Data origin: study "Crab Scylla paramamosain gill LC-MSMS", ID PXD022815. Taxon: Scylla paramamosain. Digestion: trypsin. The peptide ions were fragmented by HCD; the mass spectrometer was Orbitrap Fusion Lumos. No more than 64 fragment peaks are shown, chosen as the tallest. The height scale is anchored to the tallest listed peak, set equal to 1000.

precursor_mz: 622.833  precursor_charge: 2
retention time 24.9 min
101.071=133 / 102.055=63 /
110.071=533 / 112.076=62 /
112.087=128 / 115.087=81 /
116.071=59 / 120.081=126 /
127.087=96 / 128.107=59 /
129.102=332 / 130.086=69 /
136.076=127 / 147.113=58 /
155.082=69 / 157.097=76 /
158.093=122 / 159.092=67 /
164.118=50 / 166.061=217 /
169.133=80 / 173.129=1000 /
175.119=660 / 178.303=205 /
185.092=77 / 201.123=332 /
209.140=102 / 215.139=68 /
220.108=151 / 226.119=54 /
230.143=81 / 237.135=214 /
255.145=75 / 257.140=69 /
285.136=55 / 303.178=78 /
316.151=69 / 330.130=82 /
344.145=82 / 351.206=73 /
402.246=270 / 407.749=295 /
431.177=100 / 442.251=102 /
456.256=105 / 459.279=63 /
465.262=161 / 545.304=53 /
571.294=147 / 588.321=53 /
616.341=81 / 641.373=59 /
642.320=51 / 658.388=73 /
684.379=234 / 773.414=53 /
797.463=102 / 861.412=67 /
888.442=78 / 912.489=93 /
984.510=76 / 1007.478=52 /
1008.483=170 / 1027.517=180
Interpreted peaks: y1 +R = 175.119 | y3 +QR = 459.279 | y4 +E = 588.321 | y5^2 +L = 351.206 | y6^2 +I = 407.749 | y7^2 +D = 465.262 | b2 +TV = 201.123 | b3 +D = 316.151 | b4 +D = 431.177 | y1-NH3 = 158.093 | y3-NH3 = 442.251 | y4-NH3 = 571.294 | y5-NH3 = 684.379 | y6-NH3 = 797.463 | y7-NH3 = 912.489 | y7-H2O^2 = 456.256 | y8-NH3 = 1027.517 | a2 = 173.129 | internal VDD = 330.130 | internal DDI = 344.145 | imm(Q) = 101.071 | imm(E) = 102.055 | imm(R-NH3) = 112.087
Ranked matches:
- TVDDILEQRR (confidence 99%)
Modified residues: none
Chemical formula: C51H89N17O19
Organism: Scylla paramamosain
Observed mass: 1243.651 Da
Order taken from the database: T1-V2, Q8-R9